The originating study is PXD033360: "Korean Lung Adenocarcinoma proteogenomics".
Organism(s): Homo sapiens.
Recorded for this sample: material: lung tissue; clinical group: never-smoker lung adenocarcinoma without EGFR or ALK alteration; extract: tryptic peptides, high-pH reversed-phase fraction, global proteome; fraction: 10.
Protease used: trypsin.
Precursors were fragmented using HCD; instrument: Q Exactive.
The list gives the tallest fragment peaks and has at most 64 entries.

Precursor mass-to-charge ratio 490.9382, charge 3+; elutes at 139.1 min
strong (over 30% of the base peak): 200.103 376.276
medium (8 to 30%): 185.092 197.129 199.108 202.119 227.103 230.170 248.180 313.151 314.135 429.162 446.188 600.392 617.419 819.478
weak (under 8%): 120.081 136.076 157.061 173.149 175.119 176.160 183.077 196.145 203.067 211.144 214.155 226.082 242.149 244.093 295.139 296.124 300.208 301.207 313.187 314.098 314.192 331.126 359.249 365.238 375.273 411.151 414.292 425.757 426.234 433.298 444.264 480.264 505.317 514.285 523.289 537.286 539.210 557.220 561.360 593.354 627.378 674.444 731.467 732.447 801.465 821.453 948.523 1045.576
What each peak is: {"376.276": "y1 +K[TMT6plex]", "617.419": "y3 +QI", "732.447": "y4 +D", "819.478": "y5 +S", "948.523": "y6 +E", "1045.576": "y7 +P", "185.092": "b2 +[Acetyl]-AA", "313.151": "b3 +Q", "426.234": "b4 +I", "523.289": "b5 +P", "359.249": "y1-NH3", "600.392": "y3-NH3", "801.465": "y5-H2O", "514.285": "y7-H2O++", "295.139": "b3-H2O", "296.124": "b3-NH3", "199.108": "PE-CO internal", "200.103": "AQ internal", "203.067": "SD internal", "211.144": "IP internal", "214.155": "QI-CO internal", "227.103": "PE internal", "242.149": "QI internal", "244.093": "DQ internal", "313.187": "AQI internal", "314.135": "PES internal", "331.126": "SDQ internal", "429.162": "PESD internal", "557.220": "PESDQ internal", "230.170": "whole tag"}
Proposed peptide: [Acetyl]-AAQIPESDQIK[TMT6plex]
Match confidence: confident, 99%
Calculated mass: 1469.7929 Da | Explained intensity: 74% | Bonds covered: 8 of 10 | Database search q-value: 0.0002 | Species: Homo sapiens | Observed mass: 1469.793 Da